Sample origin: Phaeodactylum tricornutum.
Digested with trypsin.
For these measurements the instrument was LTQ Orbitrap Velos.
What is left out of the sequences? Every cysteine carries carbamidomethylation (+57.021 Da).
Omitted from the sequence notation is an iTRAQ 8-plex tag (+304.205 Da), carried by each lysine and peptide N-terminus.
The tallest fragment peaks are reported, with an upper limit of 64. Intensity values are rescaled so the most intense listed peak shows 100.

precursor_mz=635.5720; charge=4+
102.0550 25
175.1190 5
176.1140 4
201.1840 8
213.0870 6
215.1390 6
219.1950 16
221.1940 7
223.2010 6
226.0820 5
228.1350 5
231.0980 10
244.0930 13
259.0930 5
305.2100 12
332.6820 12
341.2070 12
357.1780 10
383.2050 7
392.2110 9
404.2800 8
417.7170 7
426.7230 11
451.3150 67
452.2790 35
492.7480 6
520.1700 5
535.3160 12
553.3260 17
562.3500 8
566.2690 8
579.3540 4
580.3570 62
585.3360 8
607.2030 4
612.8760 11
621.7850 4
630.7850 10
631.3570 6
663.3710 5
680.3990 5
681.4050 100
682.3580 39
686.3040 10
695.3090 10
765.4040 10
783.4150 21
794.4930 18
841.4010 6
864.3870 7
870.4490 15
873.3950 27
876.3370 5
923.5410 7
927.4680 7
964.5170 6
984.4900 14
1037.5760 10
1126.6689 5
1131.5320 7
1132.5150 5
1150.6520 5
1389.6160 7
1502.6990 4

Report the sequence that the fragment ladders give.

Precursor (4+) at m/z 635.5720: neutral mass 2538.259 Da.

y ions in order from the C-terminus, measured from water plus a proton (19.018):
y1 451.3150: +432.2972 = K(+304.21)
y2 580.3570: +129.0420 = E
y3 681.4050: +101.0480 = T
y4 794.4930: +113.0880 = L/I
y5 923.5410: +129.0480 = E
y6 1037.5760: +114.0350 = N
y7 1150.6520: +113.0760 = L/I
From the last y ion to the intact peptide (MH+): 1388.61 = a gap, left open

b ladder as read from the N-terminus, with a proton (1.007) as the base:
b1 452.2790: +451.2717 = F with the terminal +304.21
b2 553.3260: +101.0470 = T
b3 682.3580: +129.0320 = E
b4 783.4150: +101.0570 = T
b5 870.4490: +87.0340 = S
b6 927.4680: +57.0190 = G
b7 984.4900: +57.0220 = G
b8 1131.5320: +147.0420 = M(+15.99)
b10 1389.6160: +258.0840 = perhaps E + E
b11 1502.6990: +113.0830 = L/I

What the steps support is FTETSGGM(+15.99)[gap 258.0840]LNELTEK; they leave the rest open. L stands for leucine or isoleucine, which have the same mass.

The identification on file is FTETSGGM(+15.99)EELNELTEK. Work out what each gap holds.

258.0840: EE, 258.085 by calculation
The peptide's calculated mass is 2538.262 Da.

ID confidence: 99%
Ion assignments: 681.4050: y3, 451.3150: y1, 580.3570: y2, 682.3580: b3, 452.2790: b1, 102.0550: Imm-E, 783.4150: b4, 794.4930: y4, 553.3260: b2, 870.4490: b5, 984.4900: b7, 244.0930: internal NE, 535.3160: b2-H2O, 341.2070: y3(2+), 305.2100: whole tag, 231.0980: internal TE, 357.1780: internal ELN, 765.4040: b4-H2O, 1037.5760: y6, 562.3500: y2-H2O, 1131.5320: b8, 927.4680: b6, 1389.6160: b10, 923.5410: y5, 213.0870: internal TE-H2O, 631.3570: y8-H2O(2+), 215.1390: internal LT, 228.1350: internal LN, 259.0930: internal EE, 1150.6520: y7, 226.0820: internal NE-H2O, 1502.6990: b11